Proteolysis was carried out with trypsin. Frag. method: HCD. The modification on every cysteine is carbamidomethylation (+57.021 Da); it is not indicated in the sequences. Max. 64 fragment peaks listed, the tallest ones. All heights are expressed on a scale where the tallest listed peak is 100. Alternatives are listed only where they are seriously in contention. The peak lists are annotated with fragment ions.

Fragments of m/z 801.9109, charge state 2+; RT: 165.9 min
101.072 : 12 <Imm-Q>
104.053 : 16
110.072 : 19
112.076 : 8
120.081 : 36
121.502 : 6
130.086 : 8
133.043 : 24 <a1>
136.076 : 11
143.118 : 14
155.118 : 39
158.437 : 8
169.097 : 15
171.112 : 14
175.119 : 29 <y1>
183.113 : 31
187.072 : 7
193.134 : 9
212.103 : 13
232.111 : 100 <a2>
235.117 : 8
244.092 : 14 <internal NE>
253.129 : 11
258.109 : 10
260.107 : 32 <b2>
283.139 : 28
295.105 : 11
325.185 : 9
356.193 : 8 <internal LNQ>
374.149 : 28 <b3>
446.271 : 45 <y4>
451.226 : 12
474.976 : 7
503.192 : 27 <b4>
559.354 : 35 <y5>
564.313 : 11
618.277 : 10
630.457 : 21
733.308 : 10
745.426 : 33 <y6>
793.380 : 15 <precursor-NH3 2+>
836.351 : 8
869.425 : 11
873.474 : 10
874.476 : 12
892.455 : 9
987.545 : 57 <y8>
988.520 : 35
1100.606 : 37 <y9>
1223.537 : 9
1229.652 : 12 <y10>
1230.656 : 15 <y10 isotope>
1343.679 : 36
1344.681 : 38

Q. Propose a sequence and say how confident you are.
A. CVNELNQWLSALR [confident]

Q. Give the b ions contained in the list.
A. b2, b3 and b4.

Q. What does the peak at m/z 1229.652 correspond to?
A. Identity of m/z 1229.652: y10 - the last 10 residues (ELNQWLSALR), charge 1+.

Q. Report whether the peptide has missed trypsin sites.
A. No, none.